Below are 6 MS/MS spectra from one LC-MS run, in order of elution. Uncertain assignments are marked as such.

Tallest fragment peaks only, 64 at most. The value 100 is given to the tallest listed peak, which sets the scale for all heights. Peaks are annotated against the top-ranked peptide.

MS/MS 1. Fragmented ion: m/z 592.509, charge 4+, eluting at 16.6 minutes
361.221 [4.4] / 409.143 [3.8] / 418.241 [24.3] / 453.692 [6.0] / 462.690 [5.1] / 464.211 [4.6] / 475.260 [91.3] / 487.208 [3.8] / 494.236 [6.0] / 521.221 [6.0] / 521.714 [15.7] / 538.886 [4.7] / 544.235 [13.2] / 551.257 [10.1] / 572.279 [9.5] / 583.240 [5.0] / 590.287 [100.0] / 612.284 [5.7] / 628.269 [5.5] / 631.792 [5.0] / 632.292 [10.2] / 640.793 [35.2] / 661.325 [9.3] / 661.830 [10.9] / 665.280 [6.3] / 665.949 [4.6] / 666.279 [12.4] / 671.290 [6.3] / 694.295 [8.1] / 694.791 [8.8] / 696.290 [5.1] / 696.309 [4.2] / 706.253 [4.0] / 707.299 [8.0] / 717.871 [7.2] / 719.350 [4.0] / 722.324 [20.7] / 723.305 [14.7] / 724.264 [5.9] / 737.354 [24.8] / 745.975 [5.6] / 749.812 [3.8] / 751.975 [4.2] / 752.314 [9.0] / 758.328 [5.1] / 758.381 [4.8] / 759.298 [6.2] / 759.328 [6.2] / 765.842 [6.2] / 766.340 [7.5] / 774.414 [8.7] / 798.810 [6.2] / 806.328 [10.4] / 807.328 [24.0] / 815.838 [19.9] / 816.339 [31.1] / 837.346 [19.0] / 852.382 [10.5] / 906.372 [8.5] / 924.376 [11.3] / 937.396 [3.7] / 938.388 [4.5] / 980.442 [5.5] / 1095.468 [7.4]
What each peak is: y3 +SVR = 361.221, y4 +G = 418.241, y5 +G = 475.260, y6 +D = 590.287, y7 +F = 737.354, y8 +D = 852.382, y9 +Q = 980.442, y10 +D = 1095.468, y11^2+ +K = 612.284, y12^2+ +G = 640.793, y13^2+ +Y = 722.324, y14^2+ +S = 765.842, y18^2+ = 937.396, y21^3+ +DQH = 751.975, b4 = 494.236, b5 +G = 551.257, b6 +N[+0.9840] = 666.279, b7 +G = 723.305, b8 +N = 837.346, b9 +S = 924.376, b9^2+ = 462.690, b13^2+ = 694.295, b14^2+ +Q = 758.328, b15^2+ +D = 815.838, y6-H2O = 572.279, y7-H2O = 719.350, y12-H2O^2+ = 631.792, b9-H2O = 906.372, b9-H2O^2+ = 453.692, b12-NH3^2+ = 628.269, b14-NH3^2+ = 749.812, b15-NH3^2+ = 807.328, int(YGKD) = 464.211, b13^2+ iso1 = 694.791, y21^3+ iso1 = 752.314, y14^2+ iso1 = 766.340, b15^2+ iso1 = 816.339
Top candidate: LDQHGN[+0.9840]GNSYGKDQDFDGGSVR - 0.99
Mods: deamidation on N6

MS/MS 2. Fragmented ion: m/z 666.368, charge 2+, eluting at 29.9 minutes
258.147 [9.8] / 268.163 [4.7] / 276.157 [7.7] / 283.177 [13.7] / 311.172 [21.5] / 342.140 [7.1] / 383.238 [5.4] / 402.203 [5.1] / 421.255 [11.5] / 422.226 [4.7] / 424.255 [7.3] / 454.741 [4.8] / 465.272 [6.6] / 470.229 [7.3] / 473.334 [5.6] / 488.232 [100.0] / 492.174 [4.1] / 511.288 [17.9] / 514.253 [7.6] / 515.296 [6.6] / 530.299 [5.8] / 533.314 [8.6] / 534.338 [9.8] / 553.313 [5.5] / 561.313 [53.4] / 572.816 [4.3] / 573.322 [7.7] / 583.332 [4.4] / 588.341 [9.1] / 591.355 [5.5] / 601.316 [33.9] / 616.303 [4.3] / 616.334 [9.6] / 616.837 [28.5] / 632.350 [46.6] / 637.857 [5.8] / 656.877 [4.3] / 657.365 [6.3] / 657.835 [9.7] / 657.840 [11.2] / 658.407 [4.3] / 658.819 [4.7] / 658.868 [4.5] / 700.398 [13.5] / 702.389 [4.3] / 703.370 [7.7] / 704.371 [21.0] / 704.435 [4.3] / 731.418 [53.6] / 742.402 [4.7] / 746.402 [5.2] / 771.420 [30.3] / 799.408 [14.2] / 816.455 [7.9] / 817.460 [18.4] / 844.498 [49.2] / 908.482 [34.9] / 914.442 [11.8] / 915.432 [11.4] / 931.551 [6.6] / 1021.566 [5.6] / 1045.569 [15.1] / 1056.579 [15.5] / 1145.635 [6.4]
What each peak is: y2 +EK = 276.157, y4 +PD = 488.232, y5 +I = 601.316, y6 +V = 700.398, y7 +A = 771.420, y8 +H = 908.482, y8^2+ = 454.741, y9 +L = 1021.566, y9^2+ = 511.288, b4 = 311.172, b5 +L = 424.255, b6 +H = 561.313, b7 +A = 632.350, b8 +V = 731.418, b9 +I = 844.498, b11 +PD = 1056.579, y2-H2O = 258.147, y4-H2O = 470.229, y12-NH3^2+ = 616.334, a4 = 283.177, a6 = 533.314, prec-H2O^2+ = 657.365, int(GILH) = 421.255
Top candidate: [+26.0157]-GGGILHAVIPDEK - 0.70

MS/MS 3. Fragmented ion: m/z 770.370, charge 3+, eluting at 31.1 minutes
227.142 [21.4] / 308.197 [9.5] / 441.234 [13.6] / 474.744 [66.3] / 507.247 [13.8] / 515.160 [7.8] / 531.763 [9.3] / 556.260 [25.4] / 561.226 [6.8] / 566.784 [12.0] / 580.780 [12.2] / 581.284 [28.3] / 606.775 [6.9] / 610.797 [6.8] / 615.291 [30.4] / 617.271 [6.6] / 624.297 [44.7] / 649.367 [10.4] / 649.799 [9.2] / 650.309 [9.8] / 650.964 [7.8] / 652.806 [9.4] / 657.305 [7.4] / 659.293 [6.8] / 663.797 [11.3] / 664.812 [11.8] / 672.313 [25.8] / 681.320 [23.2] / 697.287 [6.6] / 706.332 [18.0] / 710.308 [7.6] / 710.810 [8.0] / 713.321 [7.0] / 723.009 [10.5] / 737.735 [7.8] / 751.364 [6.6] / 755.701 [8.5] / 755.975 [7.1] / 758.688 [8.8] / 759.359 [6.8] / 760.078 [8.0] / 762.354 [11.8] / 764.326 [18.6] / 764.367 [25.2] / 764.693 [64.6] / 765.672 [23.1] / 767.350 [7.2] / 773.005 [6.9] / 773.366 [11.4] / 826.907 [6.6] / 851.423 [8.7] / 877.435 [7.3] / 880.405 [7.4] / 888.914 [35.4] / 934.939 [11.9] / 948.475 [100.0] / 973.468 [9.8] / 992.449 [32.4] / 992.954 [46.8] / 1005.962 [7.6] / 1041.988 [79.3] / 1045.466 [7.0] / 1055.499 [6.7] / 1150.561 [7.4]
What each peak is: y5 = 649.367, y7 +SD = 851.423, y8 +P = 948.475, y8^2+ = 474.744, y9^2+ +N = 531.763, y14^2+ = 826.907, y15^2+ +T = 877.435, y16^2+ +D = 934.939, y17^2+ +D = 992.449, y18^2+ +V = 1041.988, b2 +[+26.0157]-VT = 227.142, b4 +VD = 441.234, b5 +D = 556.260, b6 +T = 657.305, b9^2+ +NKN = 507.247, b10^2+ +F = 580.780, b11^2+ +S = 624.297, b12^2+ +N = 681.320, b14^2+ +PS = 773.366, b3-H2O = 308.197, b11-H2O^2+ = 615.291, b12-H2O^2+ = 672.313, prec-H2O^3+ = 764.367, prec-NH3^3+ = 764.693, int(PSDFN) = 561.226, y17^2+ iso1 = 992.954
Top candidate: [+26.0157]-VTVDDTNKNFSNPSDFNLQK - 0.80

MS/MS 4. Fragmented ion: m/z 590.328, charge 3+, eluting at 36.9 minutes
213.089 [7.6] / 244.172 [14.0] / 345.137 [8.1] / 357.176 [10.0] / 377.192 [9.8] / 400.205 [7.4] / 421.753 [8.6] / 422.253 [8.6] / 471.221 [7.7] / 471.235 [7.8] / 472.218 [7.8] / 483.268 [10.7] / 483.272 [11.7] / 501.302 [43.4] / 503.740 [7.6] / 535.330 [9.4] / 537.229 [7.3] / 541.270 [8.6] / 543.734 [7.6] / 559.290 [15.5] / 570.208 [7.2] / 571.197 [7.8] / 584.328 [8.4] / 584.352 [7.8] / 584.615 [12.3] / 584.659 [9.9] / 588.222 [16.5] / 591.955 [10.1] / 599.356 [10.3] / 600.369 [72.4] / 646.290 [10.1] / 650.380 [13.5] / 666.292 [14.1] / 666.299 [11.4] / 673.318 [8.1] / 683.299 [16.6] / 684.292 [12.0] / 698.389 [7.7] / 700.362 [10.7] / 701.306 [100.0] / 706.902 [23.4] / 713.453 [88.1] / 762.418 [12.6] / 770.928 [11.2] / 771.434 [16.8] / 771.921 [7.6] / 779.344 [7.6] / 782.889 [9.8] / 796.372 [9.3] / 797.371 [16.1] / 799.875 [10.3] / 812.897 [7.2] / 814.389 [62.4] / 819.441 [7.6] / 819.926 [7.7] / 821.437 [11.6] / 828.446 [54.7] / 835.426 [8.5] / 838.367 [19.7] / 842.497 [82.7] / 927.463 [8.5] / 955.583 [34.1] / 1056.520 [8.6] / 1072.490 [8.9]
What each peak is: y4 = 501.302, y5 +V = 600.369, y6 +L = 713.453, y7 +E = 842.497, y7^2+ = 421.753, y8 +I = 955.583, y10^2+ +EI = 599.356, y12^2+ +NT = 706.902, y13^2+ +Q = 770.928, y14^2+ +N[+0.9840] = 828.446, b3 +LN[+0.9840]Q = 357.176, b4 +N = 471.221, b6 +TE = 701.306, b7 +I = 814.389, b8 +I = 927.463, b9 +E = 1056.520, y12-NH3^2+ = 698.389, y13-NH3^2+ = 762.418, y14-H2O^2+ = 819.441, y14-NH3^2+ = 819.926, b6-H2O = 683.299, b6-NH3 = 684.292, b7-H2O = 796.372, b7-NH3 = 797.371, a6 = 673.318, prec-H2O^3+ = 584.328, prec-NH3^3+ = 584.659, int(NTE) = 345.137, y7^2+ iso1 = 422.253, y13^2+ iso1 = 771.434
Top candidate: LN[+0.9840]QNTEIIELVEKPK - 0.90; alternatively LNQ[+0.9840]NTEIIELVEKPK - 0.10
Mods: deamidation on N2

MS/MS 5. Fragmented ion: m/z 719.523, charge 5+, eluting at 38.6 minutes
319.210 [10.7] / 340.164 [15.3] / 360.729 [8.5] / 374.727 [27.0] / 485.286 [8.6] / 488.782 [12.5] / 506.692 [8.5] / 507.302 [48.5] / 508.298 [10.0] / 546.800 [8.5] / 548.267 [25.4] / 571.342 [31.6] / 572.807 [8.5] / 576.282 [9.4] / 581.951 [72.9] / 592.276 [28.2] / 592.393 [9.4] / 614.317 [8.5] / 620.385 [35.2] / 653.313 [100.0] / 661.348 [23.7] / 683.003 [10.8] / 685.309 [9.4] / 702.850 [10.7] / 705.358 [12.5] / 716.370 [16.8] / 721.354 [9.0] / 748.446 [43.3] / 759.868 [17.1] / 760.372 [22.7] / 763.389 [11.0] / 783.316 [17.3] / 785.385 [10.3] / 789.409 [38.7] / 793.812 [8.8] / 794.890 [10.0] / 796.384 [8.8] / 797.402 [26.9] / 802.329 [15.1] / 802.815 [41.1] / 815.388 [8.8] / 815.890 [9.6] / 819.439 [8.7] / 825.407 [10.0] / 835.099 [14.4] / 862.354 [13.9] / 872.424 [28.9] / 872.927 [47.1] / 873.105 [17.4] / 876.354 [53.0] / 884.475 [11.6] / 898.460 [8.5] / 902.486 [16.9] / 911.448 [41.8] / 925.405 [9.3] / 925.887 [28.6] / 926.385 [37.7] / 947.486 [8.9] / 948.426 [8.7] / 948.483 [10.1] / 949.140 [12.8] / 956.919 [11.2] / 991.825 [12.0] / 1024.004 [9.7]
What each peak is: y11^2+ = 653.313, y12^2+ +V = 702.850, y13^2+ +N = 759.868, y15^2+ +PQ = 872.424, y15^3+ = 581.951, b13^2+ = 802.815, b14^2+ +F = 876.354, b15^2+ +V = 925.887, b23^3+ = 925.405, y14-NH3^2+ = 815.388, b13-H2O^2+ = 793.812, y13^2+ iso1 = 760.372, y14-NH3^2+ iso1 = 815.890, y15^2+ iso1 = 872.927, b15^2+ iso1 = 926.385
Top candidate: WPYDYSN[+0.9840]PNHDVDFVPQNVPMKEGEEVLHH - 0.25; alternatively WPYDYSNPN[+0.9840]HDVDFVPQNVPMKEGEEVLHH - 0.25

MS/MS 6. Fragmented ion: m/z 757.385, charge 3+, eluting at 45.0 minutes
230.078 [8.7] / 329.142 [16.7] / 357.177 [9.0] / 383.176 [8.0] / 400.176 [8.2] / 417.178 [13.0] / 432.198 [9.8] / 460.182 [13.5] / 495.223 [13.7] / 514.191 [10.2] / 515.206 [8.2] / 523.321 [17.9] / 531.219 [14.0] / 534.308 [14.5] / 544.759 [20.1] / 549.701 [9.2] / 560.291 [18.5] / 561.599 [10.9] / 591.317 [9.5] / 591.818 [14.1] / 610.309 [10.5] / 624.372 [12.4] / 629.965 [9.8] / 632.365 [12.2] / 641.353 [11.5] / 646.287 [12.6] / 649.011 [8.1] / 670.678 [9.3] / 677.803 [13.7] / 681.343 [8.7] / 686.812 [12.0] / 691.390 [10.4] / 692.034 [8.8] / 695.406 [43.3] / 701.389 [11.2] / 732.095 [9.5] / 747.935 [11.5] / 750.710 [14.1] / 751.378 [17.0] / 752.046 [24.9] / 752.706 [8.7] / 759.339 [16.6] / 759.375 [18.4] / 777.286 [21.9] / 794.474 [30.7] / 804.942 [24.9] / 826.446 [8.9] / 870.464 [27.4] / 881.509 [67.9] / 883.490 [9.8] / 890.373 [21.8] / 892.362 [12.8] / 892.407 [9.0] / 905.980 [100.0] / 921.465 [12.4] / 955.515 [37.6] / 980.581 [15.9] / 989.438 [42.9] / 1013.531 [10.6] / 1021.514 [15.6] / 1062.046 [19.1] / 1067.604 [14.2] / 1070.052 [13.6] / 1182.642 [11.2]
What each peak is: y4 = 523.321, y5 +T = 624.372, y6 +A = 695.406, y7 +V = 794.474, y8 +S = 881.509, y9 +V = 980.581, y10 +S = 1067.604, y10^2+ = 534.308, y11 +D = 1182.642, y11^2+ = 591.818, y12^2+ +V = 641.353, y15^2+ +DIV = 804.942, y16^2+ +M = 870.464, y17^2+ +A = 905.980, y18^2+ +V = 955.515, y20^2+ +N[+0.9840]N = 1070.052, b4 = 460.182, b5 +A = 531.219, b7 +MD = 777.286, b8 +I = 890.373, b9 +V = 989.438, b5-NH3 = 514.191, prec-H2O^3+ = 751.378, int(N[+0.9840]N) = 230.078, int(N[+0.9840]NV) = 329.142, int(VAMD) = 417.178
Top candidate: MN[+0.9840]NVAMDIVVDSVSVATTFKK - 0.60; alternatively MNN[+0.9840]VAMDIVVDSVSVATTFKK - 0.40

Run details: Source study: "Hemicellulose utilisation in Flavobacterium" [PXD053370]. Source species: Flavobacterium sp. F52. Protease for the digest: trypsin. The instrument used was Orbitrap Fusion.